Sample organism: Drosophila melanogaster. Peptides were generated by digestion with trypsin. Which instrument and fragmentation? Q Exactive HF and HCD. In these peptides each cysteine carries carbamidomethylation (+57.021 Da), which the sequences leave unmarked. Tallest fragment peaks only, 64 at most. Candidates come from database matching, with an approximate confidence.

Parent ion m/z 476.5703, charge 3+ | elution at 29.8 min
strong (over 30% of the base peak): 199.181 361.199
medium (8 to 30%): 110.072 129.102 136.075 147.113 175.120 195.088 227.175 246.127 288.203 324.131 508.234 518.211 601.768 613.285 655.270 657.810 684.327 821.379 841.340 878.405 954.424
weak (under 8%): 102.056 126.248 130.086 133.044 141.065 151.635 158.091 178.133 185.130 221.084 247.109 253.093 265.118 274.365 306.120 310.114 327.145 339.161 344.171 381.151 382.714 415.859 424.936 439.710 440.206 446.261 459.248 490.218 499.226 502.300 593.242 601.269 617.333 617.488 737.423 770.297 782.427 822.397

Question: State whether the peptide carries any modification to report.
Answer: Modifications to report: none.

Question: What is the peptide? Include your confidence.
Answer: ILADHGHAHDWR (confidence 99%)

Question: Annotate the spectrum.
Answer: 110.072 (Imm-H), 158.091 (y1-NH3), 175.120 (y1), 185.130 (int LA), 195.088 (int HG), 199.181 (a2), 227.175 (b2), 253.093 (int DH), 310.114 (int DHG), 324.131 (int ADH), 344.171 (y2-NH3), 361.199 (y2), 381.151 (int ADHG), 439.710 (y7++), 499.226 (y8-H2O++), 508.234 (y8++), 601.269 (y10++), 601.768 (y10++ M+1), 613.285 (y4), 657.810 (y11++), 684.327 (y5), 821.379 (y6), 878.405 (y7)